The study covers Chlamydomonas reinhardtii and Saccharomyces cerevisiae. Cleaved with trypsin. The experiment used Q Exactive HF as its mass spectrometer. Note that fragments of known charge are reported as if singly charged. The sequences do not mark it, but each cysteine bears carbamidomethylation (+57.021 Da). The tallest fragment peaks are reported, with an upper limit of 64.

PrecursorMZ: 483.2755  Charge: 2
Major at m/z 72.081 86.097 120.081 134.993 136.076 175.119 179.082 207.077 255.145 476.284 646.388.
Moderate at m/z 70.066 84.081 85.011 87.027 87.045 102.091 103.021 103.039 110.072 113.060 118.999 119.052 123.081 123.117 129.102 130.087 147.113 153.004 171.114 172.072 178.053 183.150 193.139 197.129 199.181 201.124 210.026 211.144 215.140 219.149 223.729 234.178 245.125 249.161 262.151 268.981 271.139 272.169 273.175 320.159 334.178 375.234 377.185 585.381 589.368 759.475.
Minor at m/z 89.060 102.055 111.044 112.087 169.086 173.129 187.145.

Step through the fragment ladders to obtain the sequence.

The precursor sits at m/z 483.2755 with charge 2+, so the neutral mass is 964.536 Da.

In the y series, reading runs from the C-terminus and begins at water plus a proton (19.018):
y1 175.119: +156.101 = R
y2 262.151: +87.032 = S
y3 375.234: +113.083 = L/I
y4 476.284: +101.050 = T
y5 589.368: +113.084 = L/I
y6 646.388: +57.020 = G
y7 759.475: +113.087 = L/I
Subtract the last y ion from the whole peptide (MH+): 206.07 = Y with the terminal +43.01

b series, reading in from the N-terminus, initial value a proton (1.007):
b1 207.077: +206.070 = Y with the terminal +43.01
b2 320.159: +113.082 = L/I
b3 377.185: +57.026 = G

Matched peptide: [Carbamyl]-YLGITLSR. Calculated mass: 964.534 Da. The mass differences alone cannot distinguish L from I.

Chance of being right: 90%
What each peak is: L/I immonium = 86.097; y6 = 646.388; a1 = 179.082; b1 = 207.077; Y immonium = 136.076; y4 = 476.284; y1 = 175.119; y7 = 759.475; b2 = 320.159; b3 = 377.185; y5 = 589.368; y2 = 262.151; int LS = 201.124; int IT-H2O = 197.129; y3 = 375.234; y2-NH3 = 245.125; int LG = 171.114; int IT = 215.140; R-NH3 immonium = 112.087; int IT-CO = 187.145; int LS-CO = 173.129